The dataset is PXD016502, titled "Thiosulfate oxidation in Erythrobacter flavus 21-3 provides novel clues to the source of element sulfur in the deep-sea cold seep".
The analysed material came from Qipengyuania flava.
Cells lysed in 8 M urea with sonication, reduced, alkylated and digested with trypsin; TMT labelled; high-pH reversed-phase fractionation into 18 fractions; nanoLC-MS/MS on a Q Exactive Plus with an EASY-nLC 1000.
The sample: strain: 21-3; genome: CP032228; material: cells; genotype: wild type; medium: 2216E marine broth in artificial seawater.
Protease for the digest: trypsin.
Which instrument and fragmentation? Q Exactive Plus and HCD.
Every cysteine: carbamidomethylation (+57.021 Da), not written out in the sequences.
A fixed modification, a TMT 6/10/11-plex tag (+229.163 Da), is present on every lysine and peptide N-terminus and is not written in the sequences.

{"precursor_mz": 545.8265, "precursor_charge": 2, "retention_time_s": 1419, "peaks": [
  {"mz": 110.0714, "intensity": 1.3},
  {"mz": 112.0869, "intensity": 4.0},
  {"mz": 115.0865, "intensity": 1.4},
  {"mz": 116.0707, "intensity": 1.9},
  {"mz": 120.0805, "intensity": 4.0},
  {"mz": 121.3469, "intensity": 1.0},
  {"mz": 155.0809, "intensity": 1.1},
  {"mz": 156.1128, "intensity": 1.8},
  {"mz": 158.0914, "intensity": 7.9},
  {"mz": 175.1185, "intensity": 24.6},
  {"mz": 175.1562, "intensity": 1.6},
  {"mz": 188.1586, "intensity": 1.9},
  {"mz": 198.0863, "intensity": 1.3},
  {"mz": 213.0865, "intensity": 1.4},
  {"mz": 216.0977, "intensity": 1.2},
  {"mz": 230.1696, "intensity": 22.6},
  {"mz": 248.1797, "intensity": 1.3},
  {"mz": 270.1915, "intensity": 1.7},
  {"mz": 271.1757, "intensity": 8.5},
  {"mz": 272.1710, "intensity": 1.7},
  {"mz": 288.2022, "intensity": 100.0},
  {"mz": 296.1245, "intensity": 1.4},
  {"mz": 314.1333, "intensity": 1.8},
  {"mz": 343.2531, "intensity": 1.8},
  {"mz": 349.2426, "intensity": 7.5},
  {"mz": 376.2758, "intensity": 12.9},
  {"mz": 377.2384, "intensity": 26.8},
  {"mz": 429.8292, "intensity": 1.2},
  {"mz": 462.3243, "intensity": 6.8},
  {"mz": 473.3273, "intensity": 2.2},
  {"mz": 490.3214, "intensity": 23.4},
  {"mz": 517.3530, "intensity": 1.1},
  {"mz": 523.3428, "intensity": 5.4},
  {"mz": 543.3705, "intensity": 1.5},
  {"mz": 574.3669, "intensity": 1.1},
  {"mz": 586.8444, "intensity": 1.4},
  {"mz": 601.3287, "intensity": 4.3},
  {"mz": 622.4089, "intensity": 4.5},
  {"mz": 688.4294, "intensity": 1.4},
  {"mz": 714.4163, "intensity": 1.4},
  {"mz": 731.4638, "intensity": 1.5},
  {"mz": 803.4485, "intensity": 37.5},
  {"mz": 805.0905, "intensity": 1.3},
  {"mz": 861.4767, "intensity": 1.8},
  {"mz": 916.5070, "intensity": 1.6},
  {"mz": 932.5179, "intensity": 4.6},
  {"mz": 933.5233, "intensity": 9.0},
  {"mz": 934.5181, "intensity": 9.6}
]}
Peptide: FLPTDLR
Chance of being right: 0.99
Competing matches: none found
Modifications: only the fixed ones | Chemical formula: C48[13C]4H84N11[15N]O13 | Calculated mass: 1089.6385 Da | Error: -0.1 ppm | Intensity explained: 77% | Backbone bonds with an ion: 4 of 6 | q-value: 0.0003 | Neutral mass: 1089.638 Da | Residues whose order the peaks leave open: P3-D5
Assignments: 112.0869 imm(R-NH3); 120.0805 imm(F); 158.0914 y1-NH3; 175.1185 y1; 230.1696 whole tag; 270.1915 y2-H2O; 271.1757 y2-NH3; 288.2022 y2; 296.1245 internal-PTD-H2O; 314.1333 internal-PTD; 349.2426 a1; 377.2384 b1; 462.3243 a2; 490.3214 b2; 601.3287 y5; 714.4163 y6; 803.4485 b5